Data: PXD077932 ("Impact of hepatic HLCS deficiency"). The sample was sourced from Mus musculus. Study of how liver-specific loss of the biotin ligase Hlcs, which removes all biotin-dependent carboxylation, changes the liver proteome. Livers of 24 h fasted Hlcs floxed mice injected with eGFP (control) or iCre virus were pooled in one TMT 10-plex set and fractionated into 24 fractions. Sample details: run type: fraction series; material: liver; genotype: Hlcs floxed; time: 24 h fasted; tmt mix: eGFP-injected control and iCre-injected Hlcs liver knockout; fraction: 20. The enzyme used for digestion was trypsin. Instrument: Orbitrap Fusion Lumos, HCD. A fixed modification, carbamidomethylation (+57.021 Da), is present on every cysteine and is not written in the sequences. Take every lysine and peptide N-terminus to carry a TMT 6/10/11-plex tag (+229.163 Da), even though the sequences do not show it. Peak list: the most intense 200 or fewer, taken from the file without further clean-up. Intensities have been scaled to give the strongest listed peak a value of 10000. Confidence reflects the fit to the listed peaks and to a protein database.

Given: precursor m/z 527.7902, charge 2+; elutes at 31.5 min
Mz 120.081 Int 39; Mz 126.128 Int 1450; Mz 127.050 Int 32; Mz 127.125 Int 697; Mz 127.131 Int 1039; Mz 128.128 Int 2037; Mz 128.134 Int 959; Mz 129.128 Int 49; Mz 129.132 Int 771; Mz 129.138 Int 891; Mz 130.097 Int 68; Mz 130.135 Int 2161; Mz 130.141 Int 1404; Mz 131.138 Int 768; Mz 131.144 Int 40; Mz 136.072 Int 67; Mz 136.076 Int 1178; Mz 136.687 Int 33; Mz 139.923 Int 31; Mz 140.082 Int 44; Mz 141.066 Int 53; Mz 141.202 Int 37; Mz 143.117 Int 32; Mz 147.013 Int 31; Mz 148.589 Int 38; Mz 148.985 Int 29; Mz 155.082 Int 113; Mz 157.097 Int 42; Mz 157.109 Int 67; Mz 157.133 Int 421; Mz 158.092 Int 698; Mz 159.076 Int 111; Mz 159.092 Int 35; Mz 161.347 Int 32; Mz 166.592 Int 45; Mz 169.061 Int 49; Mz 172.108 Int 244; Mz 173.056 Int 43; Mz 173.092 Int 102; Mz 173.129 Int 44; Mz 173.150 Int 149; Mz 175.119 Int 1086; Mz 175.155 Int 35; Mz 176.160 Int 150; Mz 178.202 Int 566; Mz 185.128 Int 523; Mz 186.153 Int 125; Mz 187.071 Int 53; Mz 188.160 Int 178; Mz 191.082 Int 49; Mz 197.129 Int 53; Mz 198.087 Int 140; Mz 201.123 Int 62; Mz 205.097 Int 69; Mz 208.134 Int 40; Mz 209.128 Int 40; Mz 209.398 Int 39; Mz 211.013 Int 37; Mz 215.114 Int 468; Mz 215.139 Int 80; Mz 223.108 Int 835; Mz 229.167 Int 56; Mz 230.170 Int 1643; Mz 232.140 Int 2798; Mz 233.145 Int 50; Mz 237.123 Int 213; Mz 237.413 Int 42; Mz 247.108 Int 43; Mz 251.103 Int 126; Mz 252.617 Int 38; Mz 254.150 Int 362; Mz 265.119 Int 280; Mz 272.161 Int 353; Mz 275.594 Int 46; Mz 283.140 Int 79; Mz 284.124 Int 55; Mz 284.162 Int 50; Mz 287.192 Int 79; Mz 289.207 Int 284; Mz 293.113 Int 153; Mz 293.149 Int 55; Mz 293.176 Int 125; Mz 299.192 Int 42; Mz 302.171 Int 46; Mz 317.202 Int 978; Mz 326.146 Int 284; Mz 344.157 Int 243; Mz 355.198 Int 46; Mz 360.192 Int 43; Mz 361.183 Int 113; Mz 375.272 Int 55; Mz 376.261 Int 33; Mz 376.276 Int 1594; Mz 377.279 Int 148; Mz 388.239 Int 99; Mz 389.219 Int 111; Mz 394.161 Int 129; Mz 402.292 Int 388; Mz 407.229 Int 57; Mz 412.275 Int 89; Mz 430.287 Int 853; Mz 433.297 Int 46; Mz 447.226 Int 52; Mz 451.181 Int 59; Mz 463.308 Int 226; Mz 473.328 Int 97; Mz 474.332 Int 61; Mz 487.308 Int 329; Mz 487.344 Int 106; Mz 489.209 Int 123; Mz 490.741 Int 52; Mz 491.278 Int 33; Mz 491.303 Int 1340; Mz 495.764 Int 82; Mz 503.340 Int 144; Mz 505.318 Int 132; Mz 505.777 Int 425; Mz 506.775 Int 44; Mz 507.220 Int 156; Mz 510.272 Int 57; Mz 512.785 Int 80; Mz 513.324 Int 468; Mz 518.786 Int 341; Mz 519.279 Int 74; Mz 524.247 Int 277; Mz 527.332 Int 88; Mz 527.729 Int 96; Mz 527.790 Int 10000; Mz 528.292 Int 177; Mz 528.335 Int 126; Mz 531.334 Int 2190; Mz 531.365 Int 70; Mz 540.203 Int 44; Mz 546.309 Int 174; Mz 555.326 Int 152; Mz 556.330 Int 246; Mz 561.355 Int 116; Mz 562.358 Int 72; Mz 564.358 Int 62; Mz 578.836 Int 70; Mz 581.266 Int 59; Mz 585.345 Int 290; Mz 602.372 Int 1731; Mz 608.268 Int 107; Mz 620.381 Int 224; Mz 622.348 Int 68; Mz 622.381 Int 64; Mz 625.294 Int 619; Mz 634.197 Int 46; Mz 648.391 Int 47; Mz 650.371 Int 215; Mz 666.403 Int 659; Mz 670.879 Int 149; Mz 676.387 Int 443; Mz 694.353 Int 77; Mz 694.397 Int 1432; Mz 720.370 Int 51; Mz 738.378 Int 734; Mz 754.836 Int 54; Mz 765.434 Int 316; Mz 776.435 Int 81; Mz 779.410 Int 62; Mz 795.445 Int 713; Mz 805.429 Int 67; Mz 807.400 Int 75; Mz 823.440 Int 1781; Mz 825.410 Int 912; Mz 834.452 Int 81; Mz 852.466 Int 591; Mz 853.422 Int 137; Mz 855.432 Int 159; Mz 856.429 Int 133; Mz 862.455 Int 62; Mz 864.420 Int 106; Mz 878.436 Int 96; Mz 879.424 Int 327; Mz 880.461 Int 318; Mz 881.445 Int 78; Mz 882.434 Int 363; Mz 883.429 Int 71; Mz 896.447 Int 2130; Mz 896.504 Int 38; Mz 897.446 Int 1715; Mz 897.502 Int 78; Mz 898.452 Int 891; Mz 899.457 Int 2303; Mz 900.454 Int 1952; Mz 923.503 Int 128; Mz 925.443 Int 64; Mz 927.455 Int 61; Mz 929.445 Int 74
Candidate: SITYEGR
ID confidence: 99%
Molecular formula: C43[13C]4H76N11[15N]O15
Theoretical neutral mass: 1053.5658 Da
Precursor mass error: +0.1 ppm
Matched intensity: 61%
Bonds covered: 6 of 6
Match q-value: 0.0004
Organism: Mus musculus
Neutral mass: 1053.566 Da
Order not shown by the fragments: none
Assigned peaks: {"175.119": "y1", "232.140": "y2", "361.183": "y3", "524.247": "y4", "625.294": "y5", "738.378": "y6", "317.202": "b1", "430.287": "b2", "531.334": "b3", "694.397": "b4", "823.440": "b5", "880.461": "b6", "157.109": "y1-18", "158.092": "y1-17", "215.114": "y2-17", "344.157": "y3-17", "507.220": "y4-17", "608.268": "y5-17", "720.370": "y6-18", "412.275": "b2-18", "513.324": "b3-18", "676.387": "b4-18", "805.429": "b5-18", "862.455": "b6-18", "289.207": "a1", "402.292": "a2", "503.340": "a3", "666.403": "a4", "795.445": "a5", "852.466": "a6", "518.786": "precursor-18^2", "519.279": "precursor-17^2", "527.790": "precursor^2", "159.076": "int(EG-28)", "169.061": "int(EG-18)", "187.071": "int(EG)", "197.129": "int(IT-18)", "215.139": "int(IT)", "237.123": "int(TY-28)", "247.108": "int(TY-18)", "265.119": "int(TY)", "293.113": "int(YE)", "394.161": "int(TYE)", "451.181": "int(TYEG)", "136.076": "Imm-Y", "230.170": "tag ion", "126.128": "reporter ion", "127.125": "reporter ion", "127.131": "reporter ion", "128.128": "reporter ion", "128.134": "reporter ion", "129.128": "reporter ion", "129.132": "reporter ion", "129.138": "reporter ion", "130.135": "reporter ion", "130.141": "reporter ion", "131.138": "reporter ion", "131.144": "reporter ion", "233.145": "y2 13C", "528.292": "precursor^2 13C"}